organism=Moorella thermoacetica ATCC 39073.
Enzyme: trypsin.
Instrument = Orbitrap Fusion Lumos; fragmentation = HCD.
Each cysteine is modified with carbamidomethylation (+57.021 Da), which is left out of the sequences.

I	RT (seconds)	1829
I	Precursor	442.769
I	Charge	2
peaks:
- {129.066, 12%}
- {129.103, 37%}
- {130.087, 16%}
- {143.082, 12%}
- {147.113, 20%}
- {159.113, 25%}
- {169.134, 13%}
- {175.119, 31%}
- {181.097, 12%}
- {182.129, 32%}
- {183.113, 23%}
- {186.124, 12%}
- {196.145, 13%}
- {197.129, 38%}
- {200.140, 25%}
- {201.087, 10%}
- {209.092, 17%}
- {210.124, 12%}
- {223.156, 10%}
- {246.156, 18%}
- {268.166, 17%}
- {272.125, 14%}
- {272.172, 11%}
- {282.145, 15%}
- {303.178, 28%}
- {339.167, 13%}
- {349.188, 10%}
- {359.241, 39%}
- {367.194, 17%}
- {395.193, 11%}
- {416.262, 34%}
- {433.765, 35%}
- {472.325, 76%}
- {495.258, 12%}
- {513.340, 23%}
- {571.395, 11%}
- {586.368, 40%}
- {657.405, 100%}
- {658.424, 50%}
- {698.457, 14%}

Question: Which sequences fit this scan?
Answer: QVAGLIGAR, probability 99%

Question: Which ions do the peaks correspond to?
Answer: 175.119 [y_1]; 200.140 [a_2]; 210.124 [b_2-H2O]; 246.156 [y_2]; 282.145 [b_3-NH3]; 303.178 [y_3]; 339.167 [b_4-NH3]; 416.262 [y_4]; 433.765 [prec-H2O^2]; 586.368 [y_6]; 657.405 [y_7]